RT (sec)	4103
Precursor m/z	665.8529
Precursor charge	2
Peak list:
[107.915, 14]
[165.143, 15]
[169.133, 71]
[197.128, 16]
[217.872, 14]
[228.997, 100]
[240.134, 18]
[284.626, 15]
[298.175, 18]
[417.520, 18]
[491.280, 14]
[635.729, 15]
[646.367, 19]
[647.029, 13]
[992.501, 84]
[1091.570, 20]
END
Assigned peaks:
646.37: y6
992.50: y10
1091.57: y11 +V
240.13: b3 +AAP
298.18: int. PVT
Likeliest peptide: AAPVTGGMGAVLMR [toss-up]
Neutral mass: 1329.691 Da

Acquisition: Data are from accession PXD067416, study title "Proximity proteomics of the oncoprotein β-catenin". The sample is from Homo sapiens. Experimental condition: strain: HEK293T; material: cells, streptavidin pull-down of biotinylated proteins; treatment: biotin; dose: 500 µM biotin; time: 0.5 h biotin labelling; medium: DMEM with 10% fetal bovine serum. Digested with trypsin. Instrument and fragmentation method: LTQ Orbitrap Velos, HCD.